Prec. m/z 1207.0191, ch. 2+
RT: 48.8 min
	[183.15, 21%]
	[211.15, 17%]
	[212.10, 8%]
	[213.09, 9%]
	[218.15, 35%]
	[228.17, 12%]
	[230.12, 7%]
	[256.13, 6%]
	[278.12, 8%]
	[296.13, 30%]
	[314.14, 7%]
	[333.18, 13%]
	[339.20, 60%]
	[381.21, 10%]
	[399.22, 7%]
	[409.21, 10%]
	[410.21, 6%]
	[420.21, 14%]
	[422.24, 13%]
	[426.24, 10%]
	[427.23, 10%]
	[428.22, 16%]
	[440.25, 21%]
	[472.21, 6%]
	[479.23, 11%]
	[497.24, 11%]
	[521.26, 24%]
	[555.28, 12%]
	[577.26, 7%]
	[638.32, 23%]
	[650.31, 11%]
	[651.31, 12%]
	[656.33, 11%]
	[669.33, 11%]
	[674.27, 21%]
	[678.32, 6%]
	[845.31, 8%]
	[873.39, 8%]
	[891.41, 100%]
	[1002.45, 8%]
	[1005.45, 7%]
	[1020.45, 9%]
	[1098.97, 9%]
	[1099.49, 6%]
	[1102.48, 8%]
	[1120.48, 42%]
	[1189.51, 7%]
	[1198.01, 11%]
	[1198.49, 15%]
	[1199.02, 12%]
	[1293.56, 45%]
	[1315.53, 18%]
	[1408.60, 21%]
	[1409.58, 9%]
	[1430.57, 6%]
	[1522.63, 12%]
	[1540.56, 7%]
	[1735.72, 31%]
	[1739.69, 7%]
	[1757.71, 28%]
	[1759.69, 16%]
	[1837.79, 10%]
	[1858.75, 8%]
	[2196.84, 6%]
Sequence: ESPLQTPTEDGSEEPGSETSDAK plus a sodium ion in place of a proton (+21.982 Da), site not determined (prob. 0.90)
Protein's organism: Homo sapiens | Observed mass: 2412.024 Da
What each peak is:
183.15 internal PL-CO
211.15 internal PL
212.10 internal QT-H2O
218.15 y2
230.12 internal QT
296.13 b3-H2O
314.14 b3
333.18 y3
339.20 internal PLQ
409.21 b4-H2O
420.21 y4
426.24 internal SPLQ
427.23 b4
428.22 internal QTPT
440.25 internal PLQT
472.21 internal PGSET
521.26 y5
555.28 b5
638.32 b6-H2O
650.31 y6
656.33 b6
873.39 y9-H2O
891.41 y9
1002.45 y10-H2O
1020.45 y10
1098.97 y21++
1102.48 b10-H2O
1120.48 b10
1198.01 parent-H2O++
1198.49 parent-NH3++
1293.56 y13
1430.57 y14
1522.63 b14
1739.69 y17-H2O
1757.71 y17
1858.75 y18

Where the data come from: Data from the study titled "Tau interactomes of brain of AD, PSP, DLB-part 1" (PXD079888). This one is from Homo sapiens. Recorded for this sample: material: postmortem brain; clinical group: progressive supranuclear palsy; treatment: pull-down with T18 anti-misfolded tau antibody. Protease used: trypsin. Fragmentation: HCD; instrument: Q Exactive.